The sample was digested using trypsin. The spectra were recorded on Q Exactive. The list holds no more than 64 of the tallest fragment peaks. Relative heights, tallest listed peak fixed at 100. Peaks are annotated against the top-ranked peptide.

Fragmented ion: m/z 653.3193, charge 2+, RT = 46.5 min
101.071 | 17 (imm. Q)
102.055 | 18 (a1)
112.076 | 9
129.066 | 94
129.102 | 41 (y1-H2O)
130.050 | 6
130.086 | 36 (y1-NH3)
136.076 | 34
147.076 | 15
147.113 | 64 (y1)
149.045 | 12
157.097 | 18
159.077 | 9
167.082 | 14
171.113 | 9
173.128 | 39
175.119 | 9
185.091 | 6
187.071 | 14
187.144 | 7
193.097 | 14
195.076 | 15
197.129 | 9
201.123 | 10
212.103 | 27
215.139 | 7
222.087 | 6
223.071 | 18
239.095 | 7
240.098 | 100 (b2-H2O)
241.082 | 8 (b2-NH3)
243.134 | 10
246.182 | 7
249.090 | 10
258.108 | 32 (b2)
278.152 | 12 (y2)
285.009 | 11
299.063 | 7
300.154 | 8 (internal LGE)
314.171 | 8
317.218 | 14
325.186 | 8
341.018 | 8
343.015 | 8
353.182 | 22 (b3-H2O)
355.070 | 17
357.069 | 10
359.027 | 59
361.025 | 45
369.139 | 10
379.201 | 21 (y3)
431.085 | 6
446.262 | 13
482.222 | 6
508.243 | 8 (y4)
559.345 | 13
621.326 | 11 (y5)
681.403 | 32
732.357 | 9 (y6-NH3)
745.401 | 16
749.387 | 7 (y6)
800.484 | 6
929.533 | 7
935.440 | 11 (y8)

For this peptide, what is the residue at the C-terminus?
Residue: lysine (K).

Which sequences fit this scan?
EQLGEQLETMK (99%)

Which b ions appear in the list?
b2.

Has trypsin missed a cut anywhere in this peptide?
None present.

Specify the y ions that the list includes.
y1, y2, y3, y4, y5, y6 and y8.

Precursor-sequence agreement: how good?
Theory gives m/z 653.3214; the error is then -3.2 ppm.